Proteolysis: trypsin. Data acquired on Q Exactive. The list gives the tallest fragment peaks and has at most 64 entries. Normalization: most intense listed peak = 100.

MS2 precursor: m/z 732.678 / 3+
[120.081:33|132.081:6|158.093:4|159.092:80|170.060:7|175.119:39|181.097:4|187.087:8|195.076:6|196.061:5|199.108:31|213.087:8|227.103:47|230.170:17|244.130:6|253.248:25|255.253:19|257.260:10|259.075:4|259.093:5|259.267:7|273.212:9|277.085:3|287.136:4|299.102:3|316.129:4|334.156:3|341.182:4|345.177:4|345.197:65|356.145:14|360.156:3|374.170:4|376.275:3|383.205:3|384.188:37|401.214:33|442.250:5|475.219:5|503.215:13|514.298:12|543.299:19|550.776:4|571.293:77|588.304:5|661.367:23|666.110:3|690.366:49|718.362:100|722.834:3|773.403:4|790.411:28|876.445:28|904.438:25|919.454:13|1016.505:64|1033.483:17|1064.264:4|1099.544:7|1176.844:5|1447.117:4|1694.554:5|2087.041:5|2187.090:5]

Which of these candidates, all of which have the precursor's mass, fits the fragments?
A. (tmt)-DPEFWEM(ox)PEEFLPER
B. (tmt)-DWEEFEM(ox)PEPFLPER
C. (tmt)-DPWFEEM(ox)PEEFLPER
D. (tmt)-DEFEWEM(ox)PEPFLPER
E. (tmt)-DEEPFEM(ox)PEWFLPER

Choice A, (tmt)-DPEFWEM(ox)PEEFLPER. Counting the matched b and y ions gives 13 for A, 5 for B, 11 for C, 5 for D and 5 for E.

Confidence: 0.99
Marked peaks: 175.119 y1 | 401.214 y3 | 514.298 y4 | 661.367 y5 | 790.411 y6 | 919.454 y7 | 1016.505 y8 | 345.197 b1 | 442.250 b2 | 571.293 b3 | 718.362 b4 | 904.438 b5 | 1033.483 b6 | 158.093 y1-17 | 287.136 y2-17 | 383.205 y3-18 | 384.188 y3-17 | 1099.544 y9-64 | 543.299 a3 | 690.366 a4 | 876.445 a5 | 199.108 int PE-28 | 227.103 int PE | 259.075 int EM(ox)-18 | 259.093 int EE | 277.085 int EM(ox) | 316.129 int WE | 334.156 int FW | 356.145 int PEE | 374.170 int PEF | 503.215 int PEEF | 120.081 imm. F | 159.092 imm. W | 230.170 cleaved tag